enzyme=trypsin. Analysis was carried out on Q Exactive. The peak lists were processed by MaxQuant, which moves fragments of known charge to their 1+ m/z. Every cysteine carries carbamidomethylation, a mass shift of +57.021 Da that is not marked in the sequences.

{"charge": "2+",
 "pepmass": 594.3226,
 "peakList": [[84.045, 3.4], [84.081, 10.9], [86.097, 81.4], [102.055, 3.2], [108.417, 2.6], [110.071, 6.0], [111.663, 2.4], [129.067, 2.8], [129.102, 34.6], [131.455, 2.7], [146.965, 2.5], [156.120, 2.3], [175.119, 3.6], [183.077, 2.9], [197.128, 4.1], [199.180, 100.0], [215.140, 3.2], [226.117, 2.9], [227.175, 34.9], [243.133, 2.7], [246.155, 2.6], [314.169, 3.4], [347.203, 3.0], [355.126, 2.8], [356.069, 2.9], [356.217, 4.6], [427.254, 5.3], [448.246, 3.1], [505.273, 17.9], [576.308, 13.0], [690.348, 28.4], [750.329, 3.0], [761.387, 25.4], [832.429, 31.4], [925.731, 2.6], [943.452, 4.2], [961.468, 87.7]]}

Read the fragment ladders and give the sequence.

The precursor appears at m/z 594.3226 with charge 2+; its neutral mass is 1186.631 Da.

Starting from water plus a proton (19.018), the y series reads from the C-terminus:
y1 175.119: +156.101 = R
y2 246.155: +71.036 = A
y3 347.203: +101.048 = T
y4 448.246: +101.043 = T
y5 505.273: +57.027 = G
y6 576.308: +71.035 = A
y7 690.348: +114.040 = N
y8 761.387: +71.039 = A
y9 832.429: +71.042 = A
y10 961.468: +129.039 = E
The gap from the last y ion to the whole peptide (MH+) is 226.17, which corresponds to tentatively L/I + L/I

b ions read from the N-terminal end; the starting point is a proton (1.007):
b2 227.175: +226.168 = tentatively L/I + L/I
b3 356.217: +129.042 = E
b4 427.254: +71.037 = A

These singly charged ions give only part of the sequence: [gap 226.168]EAANAGTTAR.

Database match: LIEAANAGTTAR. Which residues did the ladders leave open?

226.168: LI, 226.168 by calculation
The whole peptide comes to 1186.631 Da, against 1186.631 measured.

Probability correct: 99%
Peak annotations: 84.045 is immonium E-H2O; 86.097 is immonium L/I; 102.055 is immonium E; 129.067 is int. AG; 175.119 is y1; 199.180 is a2; 215.140 is int. IE-CO; 227.175 is b2; 243.133 is int. IE; 246.155 is y2; 314.169 is int. IEA; 347.203 is y3; 356.217 is b3; 427.254 is b4; 448.246 is y4; 505.273 is y5; 576.308 is y6; 690.348 is y7; 761.387 is y8; 832.429 is y9; 943.452 is y10-H2O; 961.468 is y10